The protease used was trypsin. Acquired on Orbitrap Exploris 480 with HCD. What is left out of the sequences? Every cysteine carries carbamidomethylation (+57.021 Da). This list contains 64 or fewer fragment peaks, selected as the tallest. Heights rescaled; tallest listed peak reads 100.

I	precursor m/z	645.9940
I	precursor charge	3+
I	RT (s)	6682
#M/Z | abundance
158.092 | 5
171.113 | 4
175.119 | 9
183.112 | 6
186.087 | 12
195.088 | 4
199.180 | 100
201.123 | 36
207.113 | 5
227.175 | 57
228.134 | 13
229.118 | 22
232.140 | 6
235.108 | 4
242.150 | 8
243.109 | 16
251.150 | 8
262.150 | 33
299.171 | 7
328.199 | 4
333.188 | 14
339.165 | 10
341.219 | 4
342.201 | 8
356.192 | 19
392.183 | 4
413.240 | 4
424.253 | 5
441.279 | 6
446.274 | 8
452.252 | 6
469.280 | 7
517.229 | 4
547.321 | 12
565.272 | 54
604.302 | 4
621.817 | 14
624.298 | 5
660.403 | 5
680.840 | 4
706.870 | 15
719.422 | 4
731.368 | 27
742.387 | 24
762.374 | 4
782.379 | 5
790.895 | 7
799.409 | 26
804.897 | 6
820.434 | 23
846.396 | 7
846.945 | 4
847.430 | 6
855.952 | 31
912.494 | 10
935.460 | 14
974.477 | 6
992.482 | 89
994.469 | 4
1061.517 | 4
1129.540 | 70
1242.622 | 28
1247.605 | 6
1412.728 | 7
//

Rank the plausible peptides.
DLLAYLDASKDPSLGN(deam)SR, probability 95%

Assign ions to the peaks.
158.092 (y1-17), 175.119 (y1), 201.123 (a2), 229.118 (b2), 262.150 (y2), 342.201 (b3), 413.240 (b4), 624.298 (y12^2), 680.840 (y13^2), 731.368 (y7), 762.374 (y14^2), 846.396 (y8), 974.477 (y9), 1061.517 (y10), 1247.605 (y12)

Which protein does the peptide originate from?
Orotate phosphoribosyltransferase (pyrE, Q1LS40), residues 196 to 213.